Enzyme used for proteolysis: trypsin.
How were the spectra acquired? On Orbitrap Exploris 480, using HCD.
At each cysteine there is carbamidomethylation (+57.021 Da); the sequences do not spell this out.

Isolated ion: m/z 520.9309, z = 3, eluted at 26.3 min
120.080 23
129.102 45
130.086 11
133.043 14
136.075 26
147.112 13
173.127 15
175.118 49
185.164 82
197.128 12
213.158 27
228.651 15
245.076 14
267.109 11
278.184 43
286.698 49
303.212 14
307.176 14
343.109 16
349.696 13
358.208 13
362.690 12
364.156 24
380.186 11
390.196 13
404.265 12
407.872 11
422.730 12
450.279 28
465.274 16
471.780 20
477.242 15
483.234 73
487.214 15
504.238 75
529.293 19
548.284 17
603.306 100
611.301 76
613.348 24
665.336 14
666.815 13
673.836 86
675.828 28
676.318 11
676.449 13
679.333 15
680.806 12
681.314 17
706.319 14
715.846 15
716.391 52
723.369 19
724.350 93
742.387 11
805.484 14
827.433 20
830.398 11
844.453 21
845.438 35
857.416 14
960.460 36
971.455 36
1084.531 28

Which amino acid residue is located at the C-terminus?
R, that is, arginine.

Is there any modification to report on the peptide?
No modifications to list.

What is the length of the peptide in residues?
12 amino acid residues.

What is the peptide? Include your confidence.
- IPEHINDEYFKR, 99%

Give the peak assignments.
[(120.080, "Imm-F"), (136.075, "Imm-Y"), (175.118, "y1"), (303.212, "y2"), (307.176, "y4++"), (362.690, "y5-H2O++"), (407.872, "y9+++"), (450.279, "y3"), (477.242, "b4"), (483.234, "y11+++"), (611.301, "y9++"), (613.348, "y4"), (666.815, "y10-H2O++"), (675.828, "y10++"), (715.846, "y11-NH3++"), (724.350, "y11++"), (742.387, "y5"), (857.416, "y6"), (971.455, "y7"), (1084.531, "y8")]